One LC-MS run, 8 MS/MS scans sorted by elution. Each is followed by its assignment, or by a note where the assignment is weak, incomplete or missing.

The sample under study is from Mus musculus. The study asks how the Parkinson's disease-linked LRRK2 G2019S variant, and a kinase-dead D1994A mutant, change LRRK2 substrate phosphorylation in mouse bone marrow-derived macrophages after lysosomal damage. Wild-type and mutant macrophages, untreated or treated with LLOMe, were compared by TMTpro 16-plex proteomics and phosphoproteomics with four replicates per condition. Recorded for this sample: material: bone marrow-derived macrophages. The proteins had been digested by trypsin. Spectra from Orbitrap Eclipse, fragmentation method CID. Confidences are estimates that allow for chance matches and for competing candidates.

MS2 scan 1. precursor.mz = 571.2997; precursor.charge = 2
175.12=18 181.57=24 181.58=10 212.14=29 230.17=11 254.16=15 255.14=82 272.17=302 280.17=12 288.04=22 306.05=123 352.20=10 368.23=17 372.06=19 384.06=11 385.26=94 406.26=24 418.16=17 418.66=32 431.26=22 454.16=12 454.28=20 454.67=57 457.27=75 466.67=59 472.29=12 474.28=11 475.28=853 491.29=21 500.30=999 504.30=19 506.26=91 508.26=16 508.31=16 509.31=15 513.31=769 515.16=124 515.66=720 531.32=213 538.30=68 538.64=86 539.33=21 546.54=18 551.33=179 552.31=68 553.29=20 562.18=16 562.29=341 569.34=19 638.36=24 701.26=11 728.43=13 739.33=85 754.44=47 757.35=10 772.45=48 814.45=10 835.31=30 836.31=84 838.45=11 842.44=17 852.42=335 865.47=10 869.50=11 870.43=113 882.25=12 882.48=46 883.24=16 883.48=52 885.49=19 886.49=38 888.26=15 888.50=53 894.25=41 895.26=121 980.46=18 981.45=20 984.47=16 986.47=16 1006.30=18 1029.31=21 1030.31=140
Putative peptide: [+304.2071]-TS[+79.9663]PSLPR
Confidence: secure
Runners-up: none in contention
Calculated mass: 1140.5865 Da
Precursor error: -1.4 ppm
Bonds covered: 6 of 6
Order taken from the database: none
Explained peaks: 175.12 (y1 +R) | 272.17 (y2 +P) | 385.26 (y3 +L) | 472.29 (y4 +S) | 569.34 (y5 +P) | 406.26 (b1 +[+304.2071]-T) | 757.35 (b4 +S[+79.9663]PS) | 870.43 (b5 +L) | 254.16 (y2-H2O) | 255.14 (y2-NH3) | 368.23 (y3-NH3) | 454.28 (y4-H2O) | 551.33 (y5-H2O) | 552.31 (y5-NH3) | 638.36 (y6-H3PO4) | 475.28 (b2-H3PO4) | 739.33 (b4-H2O) | 772.45 (b5-H3PO4) | 852.42 (b5-H2O) | 869.50 (b6-H3PO4) | 842.44 (a5) | 562.29 (precursor-H2O++)

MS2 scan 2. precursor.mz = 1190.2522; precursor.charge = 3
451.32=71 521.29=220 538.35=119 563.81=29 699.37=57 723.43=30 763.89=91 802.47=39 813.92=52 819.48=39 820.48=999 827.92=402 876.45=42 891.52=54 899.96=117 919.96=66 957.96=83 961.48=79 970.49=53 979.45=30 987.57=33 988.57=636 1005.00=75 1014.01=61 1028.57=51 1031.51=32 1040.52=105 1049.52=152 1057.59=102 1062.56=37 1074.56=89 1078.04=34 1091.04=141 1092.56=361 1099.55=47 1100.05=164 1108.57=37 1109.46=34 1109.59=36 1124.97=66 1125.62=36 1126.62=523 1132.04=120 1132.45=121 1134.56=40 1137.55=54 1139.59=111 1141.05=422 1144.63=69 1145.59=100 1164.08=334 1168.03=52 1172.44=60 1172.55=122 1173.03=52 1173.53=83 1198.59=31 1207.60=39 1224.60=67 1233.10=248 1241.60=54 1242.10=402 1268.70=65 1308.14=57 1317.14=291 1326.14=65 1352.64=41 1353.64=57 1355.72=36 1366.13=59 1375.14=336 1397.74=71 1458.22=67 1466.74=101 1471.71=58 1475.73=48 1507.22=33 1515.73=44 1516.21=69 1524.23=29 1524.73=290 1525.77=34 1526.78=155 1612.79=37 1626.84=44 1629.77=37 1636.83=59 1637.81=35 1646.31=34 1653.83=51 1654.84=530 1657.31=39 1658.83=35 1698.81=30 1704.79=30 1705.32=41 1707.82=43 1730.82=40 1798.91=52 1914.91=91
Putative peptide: [+304.2071]-TDGK[+304.2071]EEEEQPSTSATQSS[+79.9663]PAPGQSK[+304.2071]
Confidence: probable
Runners-up: none in contention
Calculated mass: 3567.7399 Da
Precursor error: -1.4 ppm
Bonds covered: 19 of 24
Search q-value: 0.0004
Order taken from the database: T1-D2, G3-E6, G22-Q23
Explained peaks: 451.32 (y1 +K[+304.2071]) | 538.35 (y2 +S) | 723.43 (y4 +GQ) | 820.48 (y5 +P) | 891.52 (y6 +A) | 988.57 (y7 +P) | 1471.71 (y11) | 1629.77 (y13 +SA) | 1730.82 (y14 +T) | 1914.91 (y16 +PS) | 957.96 (y16++) | 1524.73 (y23++) | 521.29 (b2 +[+304.2071]-TD) | 1268.70 (b6) | 1397.74 (b7 +E) | 699.37 (b7++) | 1526.78 (b8 +E) | 763.89 (b8++) | 1654.84 (b9 +Q) | 827.92 (b9++) | 876.45 (b10++ +P) | 919.96 (b11++ +S) | 970.49 (b12++ +T) | 1014.01 (b13++ +S) | 1049.52 (b14++ +A) | 1100.05 (b15++ +T) | 1164.08 (b16++ +Q) | 1207.60 (b17++ +S) | 1375.14 (b20++ +S[+79.9663]PA) | 1516.21 (b23++ +PGQ) | 802.47 (y5-H2O) | 1057.59 (y8-H3PO4) | 1144.63 (y9-H3PO4) | 1224.60 (y9-H2O) | 1353.64 (y10-NH3) | 1515.73 (y23-H2O++) | 1636.83 (b9-H2O) | 1637.81 (b9-NH3) | 961.48 (b12-H2O++) | 1005.00 (b13-H2O++) | 1040.52 (b14-H2O++) | 1091.04 (b15-H2O++) | 1198.59 (b17-H2O++) | 1242.10 (b18-H3PO4++) | 1326.14 (b20-H3PO4++) | 1366.13 (b20-H2O++) | 1626.84 (a9)

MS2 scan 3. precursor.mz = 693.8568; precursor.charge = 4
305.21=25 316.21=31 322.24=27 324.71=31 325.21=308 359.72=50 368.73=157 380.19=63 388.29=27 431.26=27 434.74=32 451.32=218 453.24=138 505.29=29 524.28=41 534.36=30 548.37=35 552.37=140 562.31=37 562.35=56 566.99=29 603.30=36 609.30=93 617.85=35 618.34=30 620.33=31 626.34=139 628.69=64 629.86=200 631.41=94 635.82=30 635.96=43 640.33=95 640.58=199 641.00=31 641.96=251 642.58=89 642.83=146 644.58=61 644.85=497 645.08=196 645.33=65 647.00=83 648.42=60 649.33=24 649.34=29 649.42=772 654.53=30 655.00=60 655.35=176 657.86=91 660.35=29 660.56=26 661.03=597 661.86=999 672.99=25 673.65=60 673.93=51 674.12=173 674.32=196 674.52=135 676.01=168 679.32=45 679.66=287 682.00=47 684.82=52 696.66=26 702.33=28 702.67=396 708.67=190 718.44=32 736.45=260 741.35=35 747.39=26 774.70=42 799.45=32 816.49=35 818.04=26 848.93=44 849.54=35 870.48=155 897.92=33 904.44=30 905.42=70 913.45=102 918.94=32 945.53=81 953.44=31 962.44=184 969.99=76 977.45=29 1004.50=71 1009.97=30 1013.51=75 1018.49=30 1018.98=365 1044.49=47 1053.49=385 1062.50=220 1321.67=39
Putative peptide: [+304.2071]-AEHGSGLTRTPS[+79.9663]SEEISPTK[+304.2071]
Confidence: uncertain
Runners-up: [+304.2071]-AEHGSGLTRTPSS[+79.9663]EEISPTK[+304.2071] [outside chance]; [+304.2071]-AEHGSGLTRT[+79.9663]PSSEEISPTK[+304.2071] [outside chance]; [+304.2071]-AEHGS[+79.9663]GLTRTPSSEEISPTK[+304.2071] [outside chance]
These differ only in where the modification sits.
Explained peaks (top candidate): 451.32 (y1 +K[+304.2071]) | 552.37 (y2 +T) | 649.42 (y3 +P) | 325.21 (y3++) | 736.45 (y4 +S) | 368.73 (y4++) | 849.54 (y5 +I) | 505.29 (b2 +[+304.2071]-AE) | 657.86 (b10++) | 897.92 (b14++) | 962.44 (b15++ +E) | 641.96 (b15+++) | 1018.98 (b16++ +I) | 679.66 (b16+++) | 1062.50 (b17++ +S) | 708.67 (b17+++) | 774.70 (b19+++ +PT) | 534.36 (y2-H2O) | 631.41 (y3-H2O) | 316.21 (y3-H2O++) | 718.44 (y4-H2O) | 359.72 (y4-H2O++) | 649.34 (b10-NH3++) | 848.93 (b14-H3PO4++) | 913.45 (b15-H3PO4++) | 953.44 (b15-H2O++) | 969.99 (b16-H3PO4++) | 1009.97 (b16-H2O++) | 1013.51 (b17-H3PO4++) | 1053.49 (b17-H2O++) | 305.21 (intact tag)

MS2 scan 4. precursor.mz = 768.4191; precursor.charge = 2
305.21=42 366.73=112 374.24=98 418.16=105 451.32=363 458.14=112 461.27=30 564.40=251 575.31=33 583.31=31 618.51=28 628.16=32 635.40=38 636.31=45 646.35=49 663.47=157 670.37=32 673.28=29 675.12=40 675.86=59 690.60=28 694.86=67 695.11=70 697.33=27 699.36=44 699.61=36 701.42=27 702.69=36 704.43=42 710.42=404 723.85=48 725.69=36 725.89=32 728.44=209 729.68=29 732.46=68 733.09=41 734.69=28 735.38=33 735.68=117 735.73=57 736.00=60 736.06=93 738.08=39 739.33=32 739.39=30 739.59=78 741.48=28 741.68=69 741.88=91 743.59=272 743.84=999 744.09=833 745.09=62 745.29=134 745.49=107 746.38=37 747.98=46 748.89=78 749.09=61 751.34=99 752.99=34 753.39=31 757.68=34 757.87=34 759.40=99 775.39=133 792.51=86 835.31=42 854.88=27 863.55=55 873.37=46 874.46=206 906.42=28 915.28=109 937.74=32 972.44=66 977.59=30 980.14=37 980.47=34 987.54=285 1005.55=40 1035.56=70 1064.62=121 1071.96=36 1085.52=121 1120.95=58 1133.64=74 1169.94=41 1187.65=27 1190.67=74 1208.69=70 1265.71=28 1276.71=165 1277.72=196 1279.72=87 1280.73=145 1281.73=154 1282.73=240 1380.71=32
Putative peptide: [+304.2071]-S[+79.9663]SNAEVIK[+304.2071]
Confidence: secure
Runners-up: none in contention
Calculated mass: 1534.8253 Da
Precursor error: -1.1 ppm
Bonds covered: 7 of 7
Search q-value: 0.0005
Order taken from the database: none
Explained peaks: 451.32 (y1 +K[+304.2071]) | 564.40 (y2 +I) | 663.47 (y3 +V) | 792.51 (y4 +E) | 863.55 (y5 +A) | 977.59 (y6 +N) | 1064.62 (y7 +S) | 673.28 (b3 +[+304.2071]-S[+79.9663]SN) | 873.37 (b5 +AE) | 972.44 (b6 +V) | 1085.52 (b7 +I) | 461.27 (b2-H3PO4) | 575.31 (b3-H3PO4) | 646.35 (b4-H3PO4) | 775.39 (b5-H3PO4) | 874.46 (b6-H3PO4) | 987.54 (b7-H3PO4) | 305.21 (intact tag)

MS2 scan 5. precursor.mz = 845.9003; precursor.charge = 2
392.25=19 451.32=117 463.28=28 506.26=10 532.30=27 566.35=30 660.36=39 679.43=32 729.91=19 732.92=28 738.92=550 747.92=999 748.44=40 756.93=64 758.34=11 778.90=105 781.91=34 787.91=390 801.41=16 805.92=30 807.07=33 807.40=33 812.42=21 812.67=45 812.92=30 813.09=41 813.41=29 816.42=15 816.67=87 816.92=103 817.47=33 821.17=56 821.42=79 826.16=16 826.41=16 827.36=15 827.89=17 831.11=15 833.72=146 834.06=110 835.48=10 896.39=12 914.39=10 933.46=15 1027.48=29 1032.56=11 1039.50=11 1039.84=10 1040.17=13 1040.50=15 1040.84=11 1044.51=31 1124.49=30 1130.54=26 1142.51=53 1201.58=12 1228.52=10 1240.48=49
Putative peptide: [+304.2071]-SAS[+79.9663]QS[+79.9663]SLDK[+304.2071]
Confidence: uncertain
Runners-up: [+304.2071]-SAS[+79.9663]QSS[+79.9663]LDK[+304.2071] [outside chance]
These differ only in where the modification sits.
Explained peaks (top candidate): 451.32 (y1 +K[+304.2071]) | 566.35 (y2 +D) | 679.43 (y3 +L) | 933.46 (y5 +S[+79.9663]S) | 1228.52 (y7 +S[+79.9663]Q) | 392.25 (b1 +[+304.2071]-S) | 463.28 (b2 +A) | 758.34 (b4 +S[+79.9663]Q) | 1240.48 (b8) | 835.48 (y5-H3PO4) | 1130.54 (y7-H3PO4) | 1201.58 (y8-H3PO4) | 532.30 (b3-H3PO4) | 660.36 (b4-H3PO4) | 827.36 (b5-H3PO4) | 914.39 (b6-H3PO4) | 1027.48 (b7-H3PO4) | 1142.51 (b8-H3PO4)

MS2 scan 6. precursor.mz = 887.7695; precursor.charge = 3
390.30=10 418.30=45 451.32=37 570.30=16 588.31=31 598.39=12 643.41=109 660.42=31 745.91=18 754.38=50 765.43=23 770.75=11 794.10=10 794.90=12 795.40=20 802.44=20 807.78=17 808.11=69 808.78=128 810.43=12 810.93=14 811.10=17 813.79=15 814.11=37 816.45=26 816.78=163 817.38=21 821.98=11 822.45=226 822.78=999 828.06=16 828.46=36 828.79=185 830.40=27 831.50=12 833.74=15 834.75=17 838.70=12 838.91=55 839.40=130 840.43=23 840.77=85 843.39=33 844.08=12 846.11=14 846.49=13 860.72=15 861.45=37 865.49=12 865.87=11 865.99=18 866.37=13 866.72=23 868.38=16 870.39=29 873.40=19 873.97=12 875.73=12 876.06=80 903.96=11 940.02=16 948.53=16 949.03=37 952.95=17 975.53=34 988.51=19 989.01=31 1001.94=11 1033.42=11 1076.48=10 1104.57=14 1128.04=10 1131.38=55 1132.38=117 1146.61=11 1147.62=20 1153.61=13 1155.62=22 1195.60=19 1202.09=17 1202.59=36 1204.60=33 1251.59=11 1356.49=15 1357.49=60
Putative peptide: [+304.2071]-LLEGEEERLRLS[+79.9663]PS[+79.9663]PTSQR
Confidence: probable
Runners-up: none in contention
Calculated mass: 2660.2897 Da
Precursor error: -1.1 ppm
Bonds covered: 8 of 18
Order taken from the database: L2-E3, G4-E5, R8-R10, S12-S14, P15-R19
Explained peaks: 588.31 (y5) | 418.30 (b1 +[+304.2071]-L) | 660.42 (b3 +LE) | 846.49 (b5 +GE) | 975.53 (b6 +E) | 1104.57 (b7 +E) | 765.43 (b10++ +RLR) | 821.98 (b11++ +L) | 570.30 (y5-H2O) | 754.38 (y7-H3PO4) | 794.90 (y13-H3PO4++) | 988.51 (b14-H3PO4++) | 1128.04 (b16-NH3++) | 390.30 (a1) | 795.40 (y13-H3PO4++ 13C) | 989.01 (b14-H3PO4++ 13C)

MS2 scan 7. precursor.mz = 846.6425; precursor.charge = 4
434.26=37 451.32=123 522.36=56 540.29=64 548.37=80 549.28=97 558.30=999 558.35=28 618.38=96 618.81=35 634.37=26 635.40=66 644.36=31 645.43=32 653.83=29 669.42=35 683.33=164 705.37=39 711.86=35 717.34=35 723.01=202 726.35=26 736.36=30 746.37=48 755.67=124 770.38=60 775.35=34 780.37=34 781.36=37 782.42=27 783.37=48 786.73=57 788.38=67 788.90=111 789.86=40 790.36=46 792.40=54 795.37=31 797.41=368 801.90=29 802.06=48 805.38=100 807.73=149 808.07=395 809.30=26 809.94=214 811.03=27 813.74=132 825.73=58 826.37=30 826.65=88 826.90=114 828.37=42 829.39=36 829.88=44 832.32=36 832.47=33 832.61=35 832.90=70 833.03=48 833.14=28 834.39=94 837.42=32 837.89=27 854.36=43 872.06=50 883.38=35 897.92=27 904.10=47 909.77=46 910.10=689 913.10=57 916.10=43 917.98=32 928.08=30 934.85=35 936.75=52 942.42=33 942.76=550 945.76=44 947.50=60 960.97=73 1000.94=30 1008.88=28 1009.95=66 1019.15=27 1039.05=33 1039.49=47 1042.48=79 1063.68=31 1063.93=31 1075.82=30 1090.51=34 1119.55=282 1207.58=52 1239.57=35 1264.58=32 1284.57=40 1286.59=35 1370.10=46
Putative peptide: [+304.2071]-EDVGLEGDFRS[+79.9663]QTAEERYFPDPTQGR
Confidence: probable
Runners-up: none in contention
Calculated mass: 3382.5428 Da
Precursor error: -0.6 ppm
Bonds covered: 12 of 25
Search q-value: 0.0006
Order taken from the database: V3-G4, L5-E6, G7-D8, F9-R10, Q12-T13, A14-E15, R17-F19, P20-D21, P22-R26
Explained peaks: 558.30 (y5) | 770.38 (y7 +PD) | 618.81 (y10++ +RYF) | 683.33 (y11++ +E) | 783.37 (y13++ +AE) | 897.92 (y15++ +QT) | 755.67 (y18+++ +FRS[+79.9663]) | 945.76 (y24+++) | 434.26 (b1 +[+304.2071]-E) | 549.28 (b2 +D) | 705.37 (b4 +VG) | 947.50 (b6 +LE) | 1119.55 (b8 +GD) | 711.86 (b10++ +FR) | 1009.95 (b15++) | 872.06 (b19+++) | 942.76 (b21+++ +PD) | 540.29 (y5-H2O) | 746.37 (b11-H3PO4++) | 960.97 (b15-H3PO4++) | 1000.94 (b15-H2O++)

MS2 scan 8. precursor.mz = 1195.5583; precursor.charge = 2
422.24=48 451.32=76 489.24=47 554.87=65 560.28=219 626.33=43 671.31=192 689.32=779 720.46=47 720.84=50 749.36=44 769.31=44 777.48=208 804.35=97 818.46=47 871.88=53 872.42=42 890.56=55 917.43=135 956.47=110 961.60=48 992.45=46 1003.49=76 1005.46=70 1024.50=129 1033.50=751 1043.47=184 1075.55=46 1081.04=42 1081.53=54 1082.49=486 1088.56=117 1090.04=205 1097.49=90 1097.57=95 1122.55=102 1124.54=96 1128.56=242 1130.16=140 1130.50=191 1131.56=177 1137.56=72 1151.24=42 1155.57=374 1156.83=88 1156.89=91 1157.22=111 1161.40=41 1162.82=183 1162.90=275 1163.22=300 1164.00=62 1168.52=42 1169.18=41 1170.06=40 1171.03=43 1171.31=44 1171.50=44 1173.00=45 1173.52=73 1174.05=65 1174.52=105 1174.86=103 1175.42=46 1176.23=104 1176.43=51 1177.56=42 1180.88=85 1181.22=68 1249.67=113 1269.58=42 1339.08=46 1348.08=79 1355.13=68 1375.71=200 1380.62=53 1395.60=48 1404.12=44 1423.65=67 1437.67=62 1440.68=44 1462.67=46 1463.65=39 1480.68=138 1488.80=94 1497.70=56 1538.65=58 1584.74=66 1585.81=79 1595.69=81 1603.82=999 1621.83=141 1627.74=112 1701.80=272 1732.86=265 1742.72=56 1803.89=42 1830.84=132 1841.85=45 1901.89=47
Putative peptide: [+42.0106]-ALPGPAVFGPGSRGS[+79.9663]LDEAGAEGR
Confidence: secure
Runners-up: none in contention
Calculated mass: 2389.1064 Da
Precursor error: -1.8 ppm
Bonds covered: 11 of 23
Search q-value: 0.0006
Order taken from the database: A1-L2, P3-G4, P5-V7, P10-R13, G14-S15, G20-R24
Explained peaks: 489.24 (y5) | 560.28 (y6 +A) | 689.32 (y7 +E) | 804.35 (y8 +D) | 917.43 (y9 +L) | 1538.65 (y15) | 1595.69 (y16 +G) | 871.88 (y17++ +F) | 1005.46 (y20++ +PAV) | 1082.49 (y22++ +PG) | 1249.67 (b13) | 1701.80 (b17) | 1830.84 (b18 +E) | 1901.89 (b19 +A) | 671.31 (y7-H2O) | 1043.47 (y11-H3PO4) | 1440.68 (y15-H3PO4) | 720.84 (y15-H3PO4++) | 1497.70 (y16-H3PO4) | 749.36 (y16-H3PO4++) | 872.42 (y18-H3PO4++) | 956.47 (y20-H3PO4++) | 1033.50 (y22-H3PO4++) | 1090.04 (y23-H3PO4++) | 1075.55 (b12-H2O) | 1375.71 (b15-H3PO4) | 1488.80 (b16-H3PO4) | 1603.82 (b17-H3PO4) | 1732.86 (b18-H3PO4) | 1803.89 (b19-H3PO4) | 422.24 (internal PGPAV)